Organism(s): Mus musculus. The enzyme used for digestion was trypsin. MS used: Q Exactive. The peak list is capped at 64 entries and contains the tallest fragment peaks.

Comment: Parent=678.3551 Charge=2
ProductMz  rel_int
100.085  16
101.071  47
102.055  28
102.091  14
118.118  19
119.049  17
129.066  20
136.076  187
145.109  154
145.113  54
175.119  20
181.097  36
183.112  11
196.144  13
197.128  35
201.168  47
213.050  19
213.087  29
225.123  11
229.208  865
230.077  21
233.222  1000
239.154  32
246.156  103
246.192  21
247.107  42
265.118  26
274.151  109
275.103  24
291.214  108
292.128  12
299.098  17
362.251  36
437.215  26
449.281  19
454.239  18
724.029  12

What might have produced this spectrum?
(+144.10)-EYQLNDSAK(+144.10) - very high, 99%

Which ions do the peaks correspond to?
{"y1": 291.214, "y2": 362.251, "y3": 449.281, "b1": 274.151, "b2": 437.215, "a1": 246.156, "imm Q": 101.071, "imm E": 102.055, "imm Y": 136.076, "intact tag": 145.109}